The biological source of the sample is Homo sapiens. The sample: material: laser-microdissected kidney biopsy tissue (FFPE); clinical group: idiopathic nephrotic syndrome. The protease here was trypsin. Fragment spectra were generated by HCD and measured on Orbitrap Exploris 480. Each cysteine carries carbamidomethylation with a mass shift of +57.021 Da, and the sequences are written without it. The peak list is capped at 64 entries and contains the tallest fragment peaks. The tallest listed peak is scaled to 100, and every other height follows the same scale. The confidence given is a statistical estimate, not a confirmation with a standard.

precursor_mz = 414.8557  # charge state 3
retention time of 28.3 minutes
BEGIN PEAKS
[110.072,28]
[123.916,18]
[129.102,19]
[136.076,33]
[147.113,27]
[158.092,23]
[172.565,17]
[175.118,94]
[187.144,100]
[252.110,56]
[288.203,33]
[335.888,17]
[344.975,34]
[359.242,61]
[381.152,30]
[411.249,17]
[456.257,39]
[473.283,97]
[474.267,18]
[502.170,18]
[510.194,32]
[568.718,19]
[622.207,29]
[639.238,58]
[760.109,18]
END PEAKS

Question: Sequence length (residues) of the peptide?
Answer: 10 residues.

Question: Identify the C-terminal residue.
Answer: Arginine, written R.

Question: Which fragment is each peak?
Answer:
175.118,y1
288.203,y2
359.242,y3
473.283,y4
252.110,b2
381.152,b3
510.194,b4
639.238,b5
158.092,y1-NH3
456.257,y4-NH3
622.207,b5-NH3
110.072,Imm-H

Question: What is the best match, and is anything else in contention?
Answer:
1. NHEEEMNALR - 99%